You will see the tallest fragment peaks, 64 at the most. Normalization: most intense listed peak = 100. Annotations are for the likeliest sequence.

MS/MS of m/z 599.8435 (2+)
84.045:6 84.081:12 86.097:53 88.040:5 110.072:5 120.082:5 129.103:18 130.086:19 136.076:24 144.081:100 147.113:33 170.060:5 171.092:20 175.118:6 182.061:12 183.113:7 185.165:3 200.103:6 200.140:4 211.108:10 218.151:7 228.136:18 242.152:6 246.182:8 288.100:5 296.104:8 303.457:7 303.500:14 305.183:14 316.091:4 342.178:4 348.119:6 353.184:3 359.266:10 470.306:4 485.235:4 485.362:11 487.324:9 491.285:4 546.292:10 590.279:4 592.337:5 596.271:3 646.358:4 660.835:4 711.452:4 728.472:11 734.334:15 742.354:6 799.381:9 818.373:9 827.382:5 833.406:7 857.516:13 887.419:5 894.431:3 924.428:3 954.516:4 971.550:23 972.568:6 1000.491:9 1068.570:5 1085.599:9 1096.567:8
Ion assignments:
mz,ion
147.113,y1
246.182,y2
359.266,y3
487.324,y4
728.472,y6
857.516,y7
971.550,y8
1085.599,y9
228.136,b2
342.178,b3
129.103,y1-H2O
130.086,y1-NH3
470.306,y4-NH3
711.452,y6-NH3
954.516,y8-NH3
1068.570,y9-NH3
211.108,b2-NH3
200.140,a2
485.235,internal-NEQL
84.045,imm(E-H2O)
84.081,imm(K-NH3)
86.097,imm(L/I)
Rank 1: LNNEQLQLVK [0.99]
Mass error: +0.6 ppm | Cleavages seen: 8 of 9 | Protein: LD33793p (Dmel\CG8379, Q7KSU3) | Location: 60-69 | Species: Drosophila melanogaster | Measured neutral mass: 1197.672 Da

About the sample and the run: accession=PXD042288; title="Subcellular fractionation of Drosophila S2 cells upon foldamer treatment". Species of origin: Drosophila melanogaster. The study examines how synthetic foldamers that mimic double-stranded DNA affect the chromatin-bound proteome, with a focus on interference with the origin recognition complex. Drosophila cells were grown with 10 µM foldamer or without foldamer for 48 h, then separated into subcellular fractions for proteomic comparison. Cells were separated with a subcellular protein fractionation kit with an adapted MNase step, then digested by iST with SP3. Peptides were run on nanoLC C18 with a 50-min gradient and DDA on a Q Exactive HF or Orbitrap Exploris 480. Sample conditions: material: cultured cells; medium: Schneider's Drosophila medium; time: 48 h. Digested with trypsin. Data were collected with HCD fragmentation on Q Exactive HF.